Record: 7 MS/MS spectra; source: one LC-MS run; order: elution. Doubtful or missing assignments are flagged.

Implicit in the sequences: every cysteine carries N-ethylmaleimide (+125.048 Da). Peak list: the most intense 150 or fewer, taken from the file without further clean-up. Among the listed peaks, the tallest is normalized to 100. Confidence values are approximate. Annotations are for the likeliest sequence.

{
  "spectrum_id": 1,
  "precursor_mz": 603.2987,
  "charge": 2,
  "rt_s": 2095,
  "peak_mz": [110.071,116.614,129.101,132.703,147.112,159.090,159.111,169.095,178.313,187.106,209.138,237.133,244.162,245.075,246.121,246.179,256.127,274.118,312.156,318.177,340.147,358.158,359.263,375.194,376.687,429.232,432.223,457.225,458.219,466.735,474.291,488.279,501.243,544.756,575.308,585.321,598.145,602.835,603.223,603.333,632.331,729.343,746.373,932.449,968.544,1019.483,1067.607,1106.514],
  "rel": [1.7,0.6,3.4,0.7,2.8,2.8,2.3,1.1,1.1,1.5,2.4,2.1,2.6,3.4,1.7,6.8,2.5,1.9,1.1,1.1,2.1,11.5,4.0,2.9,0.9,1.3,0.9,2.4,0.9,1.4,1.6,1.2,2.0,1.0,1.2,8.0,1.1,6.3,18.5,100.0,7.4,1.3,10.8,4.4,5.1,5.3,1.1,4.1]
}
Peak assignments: 147.112 y1 +K; 318.177 y4 +GGG; 375.194 y5 +G; 488.279 y6 +L; 575.308 y7 +S; 632.331 y8 +G; 746.373 y9 +N; 932.449 y10 +W; 1019.483 y11 +S; 1106.514 y12 +S; 187.106 b2 +VS; 129.101 y1-H2O; 729.343 y9-NH3; 458.219 y10-NH3^2; 501.243 y11-H2O^2; 544.756 y12-H2O^2; 169.095 b2-H2O; 256.127 b3-H2O; 159.111 a2; 246.121 internal SW-CO; 274.118 internal SW; 159.090 W immonium
Suggested sequence: VSSWNGSLGGGGK, 0.99
Modifications: none
Protein's organism: Rhodotorula toruloides
Stretches of unproven order: none

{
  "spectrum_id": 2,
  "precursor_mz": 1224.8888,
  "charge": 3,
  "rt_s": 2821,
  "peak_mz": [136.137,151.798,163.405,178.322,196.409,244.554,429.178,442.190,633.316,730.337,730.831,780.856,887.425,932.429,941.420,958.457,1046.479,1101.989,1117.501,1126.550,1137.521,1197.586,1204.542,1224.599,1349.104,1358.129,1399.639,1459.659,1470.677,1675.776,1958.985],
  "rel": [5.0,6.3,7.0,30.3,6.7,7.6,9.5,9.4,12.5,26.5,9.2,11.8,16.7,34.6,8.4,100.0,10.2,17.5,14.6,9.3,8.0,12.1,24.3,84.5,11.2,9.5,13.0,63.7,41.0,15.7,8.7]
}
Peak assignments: 633.316 y6; 932.429 y9 +PDS; 1046.479 y10 +N; 1117.501 y11 +A; 1204.542 y12 +S; 1459.659 y15 +PSA; 730.337 y15^2; 780.856 y16^2 +T; 1101.989 y22^2; 1137.521 y23^2 +A; 887.425 b8; 958.457 b9 +A; 1126.550 b11 +PA; 1197.586 b12 +A; 1399.639 b14 +SD; 1470.677 b15 +A; 1349.104 y28-H2O^2; 941.420 b9-NH3; 429.178 internal PAME; 442.190 internal PAASD
Suggested sequence: RTLDESNAAPAASDAPAMEVDTPSASANPDSSSSPQK, 0.90
Modifications: none
Stretches of unproven order: R1-A8, P10-A11, S13-D14, P16-D21, P23-A25, P29-S31, S32-K37

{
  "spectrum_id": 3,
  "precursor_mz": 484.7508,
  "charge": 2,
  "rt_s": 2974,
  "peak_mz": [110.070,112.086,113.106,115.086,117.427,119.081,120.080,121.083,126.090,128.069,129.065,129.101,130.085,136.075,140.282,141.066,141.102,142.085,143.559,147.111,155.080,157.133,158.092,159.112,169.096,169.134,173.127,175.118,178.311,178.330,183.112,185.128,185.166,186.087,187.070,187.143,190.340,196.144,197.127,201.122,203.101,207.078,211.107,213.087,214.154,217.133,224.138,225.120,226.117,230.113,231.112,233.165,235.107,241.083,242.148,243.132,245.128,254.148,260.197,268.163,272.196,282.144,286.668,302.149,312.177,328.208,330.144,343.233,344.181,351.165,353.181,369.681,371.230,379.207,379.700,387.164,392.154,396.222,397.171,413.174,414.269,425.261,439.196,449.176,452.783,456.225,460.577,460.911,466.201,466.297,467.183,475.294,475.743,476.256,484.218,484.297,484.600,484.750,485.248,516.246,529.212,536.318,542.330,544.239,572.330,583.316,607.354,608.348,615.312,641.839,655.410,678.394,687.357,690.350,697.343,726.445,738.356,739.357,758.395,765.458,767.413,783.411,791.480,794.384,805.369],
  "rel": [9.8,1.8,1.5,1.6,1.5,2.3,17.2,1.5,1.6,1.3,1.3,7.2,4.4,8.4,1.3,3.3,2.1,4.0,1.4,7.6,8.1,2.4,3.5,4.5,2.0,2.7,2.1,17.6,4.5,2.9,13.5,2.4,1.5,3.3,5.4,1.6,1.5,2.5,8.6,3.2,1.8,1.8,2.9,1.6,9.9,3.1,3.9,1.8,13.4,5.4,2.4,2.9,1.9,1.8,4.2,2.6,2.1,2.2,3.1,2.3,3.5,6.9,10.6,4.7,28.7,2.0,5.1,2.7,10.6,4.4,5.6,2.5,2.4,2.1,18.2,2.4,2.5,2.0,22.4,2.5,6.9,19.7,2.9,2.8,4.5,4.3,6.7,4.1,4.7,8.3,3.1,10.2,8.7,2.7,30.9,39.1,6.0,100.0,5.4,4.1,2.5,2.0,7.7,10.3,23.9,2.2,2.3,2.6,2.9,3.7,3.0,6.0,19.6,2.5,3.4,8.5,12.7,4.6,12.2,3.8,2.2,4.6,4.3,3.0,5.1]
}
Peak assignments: 175.118 y1 +R; 312.177 y2 +H; 425.261 y3 +L; 572.330 y4 +F; 286.668 y4^2; 687.357 y5 +D; 344.181 y5^2; 758.395 y6 +A; 379.700 y6^2; 211.107 b2 +(-17.03)-QV; 282.144 b3 +A; 397.171 b4 +D; 544.239 b5 +F; 794.384 b7 +LH; 158.092 y1-NH3; 183.112 a2; 254.148 a3; 516.246 a5; 475.743 precursor-H2O^2; 484.750 precursor^2; 187.070 internal AD; 110.070 H immonium; 112.086 R-NH3 immonium; 120.080 F immonium; 121.083 F immonium isotope; 485.248 precursor^2 isotope
Suggested sequence: (-17.03)-QVADFLHR, 0.99
Modifications: cyclisation to pyroglutamate on the N-terminus
Stretches of unproven order: Q1-V2

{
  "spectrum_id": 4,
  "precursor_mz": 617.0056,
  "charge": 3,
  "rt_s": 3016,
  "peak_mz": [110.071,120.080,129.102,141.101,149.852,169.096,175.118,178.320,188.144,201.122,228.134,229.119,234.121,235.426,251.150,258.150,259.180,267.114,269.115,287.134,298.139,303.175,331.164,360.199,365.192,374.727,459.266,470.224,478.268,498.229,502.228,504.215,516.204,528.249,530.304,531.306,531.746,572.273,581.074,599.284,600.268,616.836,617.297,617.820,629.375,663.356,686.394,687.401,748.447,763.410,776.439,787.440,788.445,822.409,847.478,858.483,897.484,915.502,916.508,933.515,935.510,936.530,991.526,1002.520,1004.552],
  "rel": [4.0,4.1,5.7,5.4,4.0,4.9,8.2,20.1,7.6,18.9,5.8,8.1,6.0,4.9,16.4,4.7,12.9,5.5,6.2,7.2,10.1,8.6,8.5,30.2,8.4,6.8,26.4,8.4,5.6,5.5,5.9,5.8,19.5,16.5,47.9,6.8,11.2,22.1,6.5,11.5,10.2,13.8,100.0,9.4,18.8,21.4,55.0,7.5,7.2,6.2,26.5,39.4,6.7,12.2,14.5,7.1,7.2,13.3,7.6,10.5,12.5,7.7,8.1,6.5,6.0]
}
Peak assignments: 175.118 y1 +R; 303.175 y3 +AG; 360.199 y4 +G; 459.266 y5 +V; 530.304 y6 +A; 629.375 y7 +V; 686.394 y8 +G; 787.440 y9 +T; 858.483 y10 +A; 915.502 y11 +G; 1002.520 y12 +S; 251.150 b2 +LH; 365.192 b3 +N; 478.268 b4 +I; 663.356 b7 +AGG; 776.439 b8 +L; 847.478 b9 +A; 991.526 b11 +SG; 897.484 y11-H2O; 748.447 a8; 228.134 internal NI; 287.134 internal ASGA; 110.071 H immonium; 531.306 y6 isotope; 687.401 y8 isotope; 788.445 y9 isotope; 916.508 y11 isotope
Suggested sequence: LHNIAGGLASGATGVAVGAGR, 0.65; alternatively LHNLAGGLASGATGVAVGAGR, 0.35
I/L variants: identical fragment masses.

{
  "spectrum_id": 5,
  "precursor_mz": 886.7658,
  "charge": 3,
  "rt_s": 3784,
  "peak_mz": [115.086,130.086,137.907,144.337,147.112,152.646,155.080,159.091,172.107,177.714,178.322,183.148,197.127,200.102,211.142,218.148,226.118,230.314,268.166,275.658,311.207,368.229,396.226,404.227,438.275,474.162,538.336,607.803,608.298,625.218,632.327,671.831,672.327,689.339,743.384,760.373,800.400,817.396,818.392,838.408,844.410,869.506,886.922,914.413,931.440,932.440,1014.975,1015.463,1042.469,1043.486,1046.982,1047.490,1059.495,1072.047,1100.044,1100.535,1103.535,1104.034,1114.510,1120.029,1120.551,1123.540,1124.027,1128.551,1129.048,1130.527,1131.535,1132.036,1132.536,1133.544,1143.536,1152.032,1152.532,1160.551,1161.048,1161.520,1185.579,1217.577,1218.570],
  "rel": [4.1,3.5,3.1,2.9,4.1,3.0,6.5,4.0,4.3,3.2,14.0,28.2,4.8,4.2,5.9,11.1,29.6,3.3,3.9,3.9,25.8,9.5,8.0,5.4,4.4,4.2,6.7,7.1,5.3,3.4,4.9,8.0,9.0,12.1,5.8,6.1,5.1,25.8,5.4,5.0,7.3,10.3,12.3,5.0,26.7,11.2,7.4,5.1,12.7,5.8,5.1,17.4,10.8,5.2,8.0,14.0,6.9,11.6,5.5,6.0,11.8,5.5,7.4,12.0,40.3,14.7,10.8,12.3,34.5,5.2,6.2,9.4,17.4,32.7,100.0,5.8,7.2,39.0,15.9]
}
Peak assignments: 147.112 y1 +K; 218.148 y2 +A; 404.227 y3 +W; 632.327 y5 +NN; 689.339 y6 +G; 760.373 y7 +A; 817.396 y8 +G; 931.440 y9 +N; 1059.495 y10 +Q; 1130.527 y11 +A; 1217.577 y12 +S; 1046.982 y19^2; 1103.535 y20^2 +L; 1160.551 y22^2 +GG; 226.118 b3 +AGP; 396.226 b5 +LG; 869.506 b9; 671.831 b13^2; 800.400 b16^2 +VSA; 130.086 y1-NH3; 914.413 y9-NH3; 1042.469 y10-NH3; 1123.540 y21-NH3^2; 1128.551 y22-CH4SO^2; 1152.032 y22-NH3^2; 368.229 a5; 268.166 internal GPL; 474.162 internal PDNM(+15.99); 159.091 W immonium; 672.327 b13^2 isotope; 818.392 y8 isotope; 932.440 y9 isotope; 1104.034 y20^2 isotope; 1131.535 y11 isotope; 1152.532 y22-NH3^2 isotope; 1218.570 y12 isotope
Suggested sequence: AGPLGGLFRPDNM(+15.99)VSAQNGAGNNWAK, 0.99
Modifications: oxidation on M13
Stretches of unproven order: A1-P3, F8-R9, P10-M13

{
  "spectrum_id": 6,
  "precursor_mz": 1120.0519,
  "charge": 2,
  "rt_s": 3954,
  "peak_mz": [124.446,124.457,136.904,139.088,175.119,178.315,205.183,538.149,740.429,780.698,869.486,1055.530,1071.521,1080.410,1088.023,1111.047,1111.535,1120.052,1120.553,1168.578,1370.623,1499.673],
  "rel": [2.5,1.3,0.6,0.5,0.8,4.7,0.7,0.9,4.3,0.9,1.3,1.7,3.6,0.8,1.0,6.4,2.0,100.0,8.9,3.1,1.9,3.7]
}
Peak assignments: 175.119 y1 +R; 1071.521 y9; 1370.623 y12 +PSD; 1499.673 y13 +E; 1055.530 y18^2; 740.429 b6; 1168.578 b10; 1111.047 precursor-H2O^2; 1111.535 precursor-NH3^2; 1120.052 precursor^2; 1120.553 precursor^2 isotope
Suggested sequence: ERLLLDEPSDSAFNYNSIR, 0.90
Modifications: none
Stretches of unproven order: R2-D6, P8-D10, S11-I18

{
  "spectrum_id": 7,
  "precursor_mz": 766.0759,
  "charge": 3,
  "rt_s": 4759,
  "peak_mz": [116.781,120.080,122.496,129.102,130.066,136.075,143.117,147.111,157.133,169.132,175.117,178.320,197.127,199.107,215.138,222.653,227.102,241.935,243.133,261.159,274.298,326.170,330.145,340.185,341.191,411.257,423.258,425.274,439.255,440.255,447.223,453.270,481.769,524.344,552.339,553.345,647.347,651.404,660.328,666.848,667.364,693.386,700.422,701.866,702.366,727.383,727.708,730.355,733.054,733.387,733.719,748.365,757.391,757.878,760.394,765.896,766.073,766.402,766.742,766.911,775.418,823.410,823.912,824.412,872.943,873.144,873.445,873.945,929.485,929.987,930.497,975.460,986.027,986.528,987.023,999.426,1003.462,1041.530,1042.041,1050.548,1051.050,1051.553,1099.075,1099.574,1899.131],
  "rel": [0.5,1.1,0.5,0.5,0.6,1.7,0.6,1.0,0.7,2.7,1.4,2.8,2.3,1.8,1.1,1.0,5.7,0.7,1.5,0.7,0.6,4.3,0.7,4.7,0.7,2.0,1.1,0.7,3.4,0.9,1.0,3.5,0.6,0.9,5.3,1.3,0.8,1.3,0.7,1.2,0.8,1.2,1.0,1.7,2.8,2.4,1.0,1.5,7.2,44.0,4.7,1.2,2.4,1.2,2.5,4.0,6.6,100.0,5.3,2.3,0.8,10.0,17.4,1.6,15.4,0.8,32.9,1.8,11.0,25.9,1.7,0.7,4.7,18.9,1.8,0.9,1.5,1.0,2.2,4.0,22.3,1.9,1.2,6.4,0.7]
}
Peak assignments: 175.117 y1 +R; 222.653 y3^2 +IR; 701.866 y13^2; 823.410 y15^2 +DQ; 872.943 y16^2 +V; 929.485 y17^2 +L; 986.027 y18^2 +L; 1050.548 y19^2 +E; 1099.075 y20^2 +P; 733.054 y20^3; 197.127 b2 +VP; 326.170 b3 +E; 439.255 b4 +L; 552.339 b5 +L; 651.404 b6 +V; 1042.041 y19-NH3^2; 169.132 a2; 411.257 a4; 524.344 a5; 760.394 precursor-NH3^3; 766.073 precursor^3; 340.185 internal PEL; 453.270 internal PELL; 667.364 internal PELLVD; 341.191 internal PEL isotope; 440.255 b4 isotope; 553.345 b5 isotope; 702.366 y13^2 isotope; 823.912 y15^2 isotope; 824.412 y15^2 2nd isotope
Suggested sequence: VPELLVDQAAATLASEEDIRR, 0.90
Modifications: none
Stretches of unproven order: D7-Q8, A9-D18, I19-R20

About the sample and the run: Species in the dataset: Yarrowia lipolytica and Rhodotorula toruloides. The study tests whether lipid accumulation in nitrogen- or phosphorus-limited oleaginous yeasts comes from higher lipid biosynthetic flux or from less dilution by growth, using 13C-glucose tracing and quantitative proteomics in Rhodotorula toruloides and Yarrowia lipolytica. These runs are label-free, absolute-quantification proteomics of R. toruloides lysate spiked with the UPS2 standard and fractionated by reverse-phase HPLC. Experimental condition: strain: IFO0880; material: cells; method: label-free data-dependent acquisition, Orbitrap Fusion Lumos. Peptides were generated by digestion with trypsin. MS2 fragmentation method: HCD.